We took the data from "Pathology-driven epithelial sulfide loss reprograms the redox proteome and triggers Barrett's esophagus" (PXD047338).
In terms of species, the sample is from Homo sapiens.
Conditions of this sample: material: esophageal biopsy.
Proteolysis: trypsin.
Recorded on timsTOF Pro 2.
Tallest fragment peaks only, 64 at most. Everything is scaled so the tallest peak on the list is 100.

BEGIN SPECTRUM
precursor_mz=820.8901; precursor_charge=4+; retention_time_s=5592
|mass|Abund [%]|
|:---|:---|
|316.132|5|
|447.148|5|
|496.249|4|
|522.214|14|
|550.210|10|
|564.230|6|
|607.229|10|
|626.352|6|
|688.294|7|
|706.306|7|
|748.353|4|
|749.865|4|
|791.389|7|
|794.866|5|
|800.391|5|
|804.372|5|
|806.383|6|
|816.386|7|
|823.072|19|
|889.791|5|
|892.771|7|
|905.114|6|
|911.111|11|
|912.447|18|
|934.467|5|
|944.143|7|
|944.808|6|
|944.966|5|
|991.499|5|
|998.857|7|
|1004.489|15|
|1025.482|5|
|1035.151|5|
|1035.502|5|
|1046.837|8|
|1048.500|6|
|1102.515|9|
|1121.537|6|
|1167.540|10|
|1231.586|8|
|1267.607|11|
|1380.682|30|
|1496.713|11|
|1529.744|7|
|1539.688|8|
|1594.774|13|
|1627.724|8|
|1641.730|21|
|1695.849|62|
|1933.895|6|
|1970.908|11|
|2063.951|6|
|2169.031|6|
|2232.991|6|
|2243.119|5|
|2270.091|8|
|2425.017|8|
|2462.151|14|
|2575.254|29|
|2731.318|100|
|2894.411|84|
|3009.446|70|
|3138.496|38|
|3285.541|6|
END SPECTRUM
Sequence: AAEDYGVIKTDM[Oxidation]FQTVDLFEGKDM[Oxidation]AAVQR
Confidence: near certain, 99%
Not ruled out: -
Mods: oxidation on M12 and oxidation on M24
Chemical formula: C142H222N36O49S2
Calculated monoisotopic mass: 3279.5428 Da
Intensity explained: 72%
Cleavages seen: 18 of 28
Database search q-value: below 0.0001
Source protein: Transgelin (TAGLN, Q01995)
Protein positions: 100-128
Protein's organism: Homo sapiens
Precursor neutral mass: 3279.531 Da
Order not shown by the fragments: D11-F13, F19-E20, D23-R29
Annotation:
496.249  y9++
522.214  a5+
550.210  b5+
607.229  b6+
688.294  b7-H2O+
706.306  b7+
748.353  y13++
806.383  y7+
816.386  parent-H2O++++
911.111  y24+++
912.447  y16++
934.467  y8+
991.499  y9+
1046.837  y27+++
1102.515  y10-H2O+
1167.540  y20++
1231.586  y21++
1267.607  y11+
1380.682  y12+
1496.713  y26-NH3++
1594.774  y14+
1695.849  y15+
2169.031  y19-CH4SO+
2232.991  y19+
2462.151  y21+
2575.254  y22+
2731.318  y24+
2894.411  y25+
3009.446  y26+
3138.496  y27+